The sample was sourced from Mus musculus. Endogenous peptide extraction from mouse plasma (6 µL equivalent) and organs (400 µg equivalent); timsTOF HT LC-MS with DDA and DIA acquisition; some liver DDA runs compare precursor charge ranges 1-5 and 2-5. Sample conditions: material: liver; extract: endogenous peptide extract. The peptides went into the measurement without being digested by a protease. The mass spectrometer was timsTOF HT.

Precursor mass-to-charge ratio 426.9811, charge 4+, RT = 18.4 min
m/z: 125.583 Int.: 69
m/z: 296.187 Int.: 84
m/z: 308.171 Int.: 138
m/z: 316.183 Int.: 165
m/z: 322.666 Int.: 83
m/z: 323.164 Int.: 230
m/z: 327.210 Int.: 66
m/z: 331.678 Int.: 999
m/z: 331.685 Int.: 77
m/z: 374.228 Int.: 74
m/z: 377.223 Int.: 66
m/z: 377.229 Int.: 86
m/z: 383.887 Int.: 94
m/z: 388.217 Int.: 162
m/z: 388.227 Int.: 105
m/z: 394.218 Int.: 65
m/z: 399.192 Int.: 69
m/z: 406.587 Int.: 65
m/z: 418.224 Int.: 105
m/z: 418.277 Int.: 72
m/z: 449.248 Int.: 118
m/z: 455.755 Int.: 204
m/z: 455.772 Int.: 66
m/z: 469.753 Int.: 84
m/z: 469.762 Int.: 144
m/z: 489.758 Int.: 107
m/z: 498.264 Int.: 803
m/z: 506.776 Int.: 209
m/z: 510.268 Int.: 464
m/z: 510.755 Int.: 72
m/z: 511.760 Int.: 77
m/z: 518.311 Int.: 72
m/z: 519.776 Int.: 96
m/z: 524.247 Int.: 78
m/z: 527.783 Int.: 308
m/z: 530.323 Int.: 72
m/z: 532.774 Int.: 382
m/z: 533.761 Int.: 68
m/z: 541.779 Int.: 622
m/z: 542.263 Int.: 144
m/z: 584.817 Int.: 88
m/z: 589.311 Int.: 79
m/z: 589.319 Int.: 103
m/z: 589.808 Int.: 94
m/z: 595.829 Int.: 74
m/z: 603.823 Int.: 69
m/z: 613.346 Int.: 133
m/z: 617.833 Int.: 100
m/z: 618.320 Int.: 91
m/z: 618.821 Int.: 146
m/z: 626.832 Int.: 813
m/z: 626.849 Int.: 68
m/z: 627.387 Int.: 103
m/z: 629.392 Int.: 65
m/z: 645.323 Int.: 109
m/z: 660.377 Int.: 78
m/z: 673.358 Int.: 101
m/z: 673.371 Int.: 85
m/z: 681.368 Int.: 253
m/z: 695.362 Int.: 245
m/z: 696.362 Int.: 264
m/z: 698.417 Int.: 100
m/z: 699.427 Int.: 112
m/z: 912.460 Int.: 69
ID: HRRPDLYGSLGHPLS
ID confidence: almost certain, 99%
Lower-ranked matches: -
Modifications: none
Theoretical neutral mass: 1703.8856 Da
Matched intensity: 53%
Protein: Deaminated glutathione amidase (Nit1, Q8VDK1)
Residues: 309-323
Neutral mass: 1703.895 Da
Residues whose order the peaks leave open: H1-D5, P13-S15
Annotated peaks: 331.678: b5++, 626.832: b11++, 498.264: b8++, 541.779: b9++, 510.268: y5+, 532.774: b9-H2O++, 695.362: b12++, 323.164: b5-NH3++, 388.217: b6++, 308.171: LGH internal, 645.323: b5-NH3+, 418.224: b11+++, 589.319: b10-H2O++, 617.833: b11-H2O++, 589.808: b10-NH3++, 618.320: b11-NH3++, 469.753: b7++, 912.460: y9-H2O+